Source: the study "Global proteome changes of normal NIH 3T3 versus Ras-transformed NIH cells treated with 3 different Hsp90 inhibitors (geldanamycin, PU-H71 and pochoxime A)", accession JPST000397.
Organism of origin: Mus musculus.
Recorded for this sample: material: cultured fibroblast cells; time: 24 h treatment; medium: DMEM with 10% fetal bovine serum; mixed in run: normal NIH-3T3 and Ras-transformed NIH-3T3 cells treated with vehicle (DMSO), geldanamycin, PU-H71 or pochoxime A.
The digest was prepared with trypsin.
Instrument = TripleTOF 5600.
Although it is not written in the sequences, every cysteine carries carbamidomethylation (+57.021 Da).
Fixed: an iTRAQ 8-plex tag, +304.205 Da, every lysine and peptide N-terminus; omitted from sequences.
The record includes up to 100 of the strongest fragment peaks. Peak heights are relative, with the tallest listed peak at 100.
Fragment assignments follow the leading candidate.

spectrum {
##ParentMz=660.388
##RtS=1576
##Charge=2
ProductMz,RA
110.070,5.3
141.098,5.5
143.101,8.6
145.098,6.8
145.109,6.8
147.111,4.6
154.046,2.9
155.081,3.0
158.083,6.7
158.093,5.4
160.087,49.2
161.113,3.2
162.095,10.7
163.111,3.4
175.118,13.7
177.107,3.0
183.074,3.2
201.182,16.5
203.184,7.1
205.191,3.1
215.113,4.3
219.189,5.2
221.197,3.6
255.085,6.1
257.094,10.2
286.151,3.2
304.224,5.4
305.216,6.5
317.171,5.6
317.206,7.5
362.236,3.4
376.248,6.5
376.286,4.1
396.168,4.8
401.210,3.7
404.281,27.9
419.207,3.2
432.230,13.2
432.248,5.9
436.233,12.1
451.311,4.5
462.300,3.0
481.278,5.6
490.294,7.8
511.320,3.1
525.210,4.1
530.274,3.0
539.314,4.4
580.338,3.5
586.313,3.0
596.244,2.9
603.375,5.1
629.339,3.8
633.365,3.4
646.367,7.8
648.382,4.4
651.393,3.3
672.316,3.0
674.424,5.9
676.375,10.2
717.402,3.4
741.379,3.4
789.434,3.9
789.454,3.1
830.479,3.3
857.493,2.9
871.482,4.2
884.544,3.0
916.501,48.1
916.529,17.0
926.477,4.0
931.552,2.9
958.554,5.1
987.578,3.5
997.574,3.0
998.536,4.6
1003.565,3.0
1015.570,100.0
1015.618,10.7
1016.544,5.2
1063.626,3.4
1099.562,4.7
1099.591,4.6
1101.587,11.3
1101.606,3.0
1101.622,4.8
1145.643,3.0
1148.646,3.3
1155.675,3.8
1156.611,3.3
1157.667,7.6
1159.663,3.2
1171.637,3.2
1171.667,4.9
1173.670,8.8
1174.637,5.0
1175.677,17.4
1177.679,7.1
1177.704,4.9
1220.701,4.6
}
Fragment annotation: 175.118: y1; 490.294: b2; 646.367: y5; 674.424: b4; 158.093: y1-NH3; 603.375: b3; 958.554: y8; 629.339: y5-NH3; 717.402: y6; 362.236: b1; 651.393: precursor-H2O 2+; 830.479: y7; 286.151: y2-NH3; 462.300: a2; 1145.643: b8
Proposed peptide: GQLAPVFQR
Confidence in the match: highly likely
PTMs: only the fixed ones
Formula: C53[13C]7H98N17[15N]O15
Theoretical neutral mass: 1318.7664 Da
Backbone bonds with an ion: 5 of 8
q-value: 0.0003
Source protein: Conserved oligomeric Golgi complex subunit 8 (Cog8, Q9JJA2)
Residues: 371-379
Protein's organism: Mus musculus
Neutral mass: 1318.761 Da
Order not shown by the fragments: P5-Q8